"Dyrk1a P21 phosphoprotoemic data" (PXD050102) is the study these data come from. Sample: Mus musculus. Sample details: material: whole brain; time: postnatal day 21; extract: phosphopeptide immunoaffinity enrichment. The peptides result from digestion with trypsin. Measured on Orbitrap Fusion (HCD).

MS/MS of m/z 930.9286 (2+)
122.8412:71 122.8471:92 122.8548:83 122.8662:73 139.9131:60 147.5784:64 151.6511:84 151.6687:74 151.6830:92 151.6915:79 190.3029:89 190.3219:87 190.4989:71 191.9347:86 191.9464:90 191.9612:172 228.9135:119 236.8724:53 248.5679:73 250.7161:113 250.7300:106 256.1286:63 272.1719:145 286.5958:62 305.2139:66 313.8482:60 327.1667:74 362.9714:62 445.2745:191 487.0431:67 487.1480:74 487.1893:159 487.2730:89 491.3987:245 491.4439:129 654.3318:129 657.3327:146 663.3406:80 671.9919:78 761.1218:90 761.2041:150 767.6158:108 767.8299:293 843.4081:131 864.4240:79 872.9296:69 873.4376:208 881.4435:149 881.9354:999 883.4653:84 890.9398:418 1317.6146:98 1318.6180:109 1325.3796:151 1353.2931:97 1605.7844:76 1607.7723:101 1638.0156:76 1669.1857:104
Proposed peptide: [+42.0106]-AAAAEPGART[+79.9663]WPGSGSPR
How sure: 0.90
Modifications: acetylation on the N-terminus and phosphorylation on T10
Elemental formula: C76H118N25O28P
Error: +5.9 ppm
Protein: Diacylglycerol kinase theta (Dgkq, Q6P5E8)
Position in protein: 2-19
Protein's organism: Mus musculus
Order taken from the database: A1-A3, E5-T10, P12-S16, P17-R18
Interpreted peaks:
881.9354 p-H3PO4++
657.3327 y7
272.1719 y2
843.4081 y8
654.3318 y13-H3PO4++
327.1667 b4
256.1286 b3